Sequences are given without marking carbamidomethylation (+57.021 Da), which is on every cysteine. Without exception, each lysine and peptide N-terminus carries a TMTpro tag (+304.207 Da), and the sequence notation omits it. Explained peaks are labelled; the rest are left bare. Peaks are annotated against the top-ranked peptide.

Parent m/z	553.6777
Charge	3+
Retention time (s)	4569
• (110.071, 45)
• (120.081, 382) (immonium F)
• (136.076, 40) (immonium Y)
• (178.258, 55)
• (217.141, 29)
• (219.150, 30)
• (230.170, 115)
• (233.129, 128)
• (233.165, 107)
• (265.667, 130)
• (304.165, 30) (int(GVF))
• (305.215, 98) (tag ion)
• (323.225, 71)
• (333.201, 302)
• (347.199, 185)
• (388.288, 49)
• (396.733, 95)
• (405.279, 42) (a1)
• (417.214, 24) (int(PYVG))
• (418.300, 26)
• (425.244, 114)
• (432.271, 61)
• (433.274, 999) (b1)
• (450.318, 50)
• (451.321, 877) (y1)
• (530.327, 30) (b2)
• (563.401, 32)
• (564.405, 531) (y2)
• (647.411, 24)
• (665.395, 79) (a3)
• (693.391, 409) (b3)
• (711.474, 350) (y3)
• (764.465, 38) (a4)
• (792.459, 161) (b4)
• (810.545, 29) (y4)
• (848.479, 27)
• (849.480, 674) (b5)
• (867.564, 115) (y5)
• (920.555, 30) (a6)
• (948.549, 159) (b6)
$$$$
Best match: QPYVGVFLK
How sure: very strong
PTMs: only the fixed ones | Calculated mass: 1658.0053 Da | Precursor error: +3.6 ppm | Backbone bonds with an ion: 8 of 8 | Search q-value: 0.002 | Protein match: Lon protease homolog, mitochondrial (Lonp1, Q8CGK3) | Position in protein: 149-157 | Species: Mus musculus | Residues the ladder does not order: none

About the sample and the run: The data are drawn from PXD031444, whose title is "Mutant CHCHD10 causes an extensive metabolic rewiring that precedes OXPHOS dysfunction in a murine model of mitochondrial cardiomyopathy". The sample was obtained from Mus musculus. The sample: material: heart. The digestion used trypsin. Fragmentation by HCD; spectra measured on Orbitrap Fusion Lumos.